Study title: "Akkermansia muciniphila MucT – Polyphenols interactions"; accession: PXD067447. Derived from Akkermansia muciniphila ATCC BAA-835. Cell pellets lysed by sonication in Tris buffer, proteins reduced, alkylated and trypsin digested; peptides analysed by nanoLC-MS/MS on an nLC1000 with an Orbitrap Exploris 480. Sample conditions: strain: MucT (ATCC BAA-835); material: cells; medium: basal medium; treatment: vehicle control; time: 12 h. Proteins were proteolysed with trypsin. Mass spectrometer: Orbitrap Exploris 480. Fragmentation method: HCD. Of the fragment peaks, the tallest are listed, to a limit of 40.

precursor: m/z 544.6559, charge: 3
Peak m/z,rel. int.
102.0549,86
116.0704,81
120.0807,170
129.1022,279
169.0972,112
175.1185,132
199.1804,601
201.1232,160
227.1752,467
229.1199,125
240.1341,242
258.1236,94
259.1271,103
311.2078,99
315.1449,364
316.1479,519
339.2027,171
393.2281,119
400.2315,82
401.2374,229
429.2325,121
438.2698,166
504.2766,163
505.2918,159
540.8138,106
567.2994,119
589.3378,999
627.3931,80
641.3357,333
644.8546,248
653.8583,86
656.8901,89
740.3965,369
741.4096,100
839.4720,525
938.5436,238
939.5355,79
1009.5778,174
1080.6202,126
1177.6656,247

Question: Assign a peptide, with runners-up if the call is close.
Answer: ILVEPAAVVVHSLER
Est. probability: 99%

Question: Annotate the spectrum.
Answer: 102.0549: imm(E), 169.0972: internal PA, 175.1185: y1+, 199.1804: a2+, 201.1232: internal SL, 227.1752: b2+, 229.1199: internal VE, 240.1341: internal PAA, 339.2027: internal PAAV, 438.2698: internal PAAVV, 504.2766: y4+, 505.2918: y9++, 540.8138: y10++, 589.3378: y11++, 641.3357: y5+, 644.8546: y12-H2O++, 653.8583: y12++, 839.4720: y7+, 938.5436: y8+, 1009.5778: y9+, 1080.6202: y10+, 1177.6656: y11+

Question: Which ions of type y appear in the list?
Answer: y1, y4, y5, y7, y8, y9, y10, y11 and y12.

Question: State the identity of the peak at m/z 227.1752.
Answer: mz=227.1752; ion=b2+; description=the first 2 residues (IL), charge 1+

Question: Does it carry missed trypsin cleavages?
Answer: No site was missed.

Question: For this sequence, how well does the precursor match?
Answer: The calculated m/z comes out at 544.6542, for an error of +3.2 ppm.